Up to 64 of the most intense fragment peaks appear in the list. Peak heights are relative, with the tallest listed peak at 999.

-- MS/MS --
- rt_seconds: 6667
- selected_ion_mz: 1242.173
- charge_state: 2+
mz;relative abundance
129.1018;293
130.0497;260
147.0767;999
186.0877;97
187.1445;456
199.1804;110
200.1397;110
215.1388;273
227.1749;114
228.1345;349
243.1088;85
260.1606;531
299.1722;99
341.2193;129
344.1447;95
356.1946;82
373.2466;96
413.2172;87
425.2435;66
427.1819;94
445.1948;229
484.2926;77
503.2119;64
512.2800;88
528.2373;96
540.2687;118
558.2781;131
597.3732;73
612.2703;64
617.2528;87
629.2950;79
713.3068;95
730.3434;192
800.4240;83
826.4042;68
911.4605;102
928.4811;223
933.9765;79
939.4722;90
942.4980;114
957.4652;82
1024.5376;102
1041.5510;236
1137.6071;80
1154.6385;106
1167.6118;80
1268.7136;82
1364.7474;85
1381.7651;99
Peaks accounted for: y1 (147.08), y2 (260.16), y3 (373.25), b2 (215.14), b4 (445.19), b5 (558.28), b7 (800.42), b8 (928.48), b9 (1041.55), b10 (1154.64), b12 (1381.77), b17++ (942.50), y1-NH3 (130.05), b4-H2O (427.18), b5-H2O (540.27), b8-NH3 (911.46), b9-NH3 (1024.54), b10-NH3 (1137.61), b12-NH3 (1364.75), b17-NH3++ (933.98), a2 (187.14), int. NA (186.09), int. IL-CO (199.18), int. LN-CO (200.14), int. IL (227.17), int. LN (228.13), int. NQ (243.11), int. ANI (299.17), int. ILN (341.22), int. IDD (344.14), int. NQI (356.19), int. NANI (413.22), int. LKNQ (484.29)
Candidate: TIDDLKNQILNLTTDNANILLQ
Probability: 0.99
Formula: C107H183N29O38
Calculated monoisotopic mass: 2482.3279 Da
Intensity explained: 79%
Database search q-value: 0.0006
Protein: Keratin, type I cytoskeletal 10 (KRT10, P13645)
Location: 202-223
Precursor neutral mass: 2482.331 Da
Specificity: one end was not made by the enzyme
Residues the ladder does not order: T1-I2, K6-N7, N11-L12, T13-A17, N18-I19

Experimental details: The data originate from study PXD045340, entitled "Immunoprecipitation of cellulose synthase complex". The sample derives from Arabidopsis thaliana. Sample conditions: material: seedlings; genotype: expressing LTi6b-GFP; treatment: control bait LTi6b-GFP; time: 10 days old; extract: GFP-Trap immunoprecipitation, on-bead trypsin digest. The protease used was trypsin. Spectra from Q Exactive, fragmentation method HCD.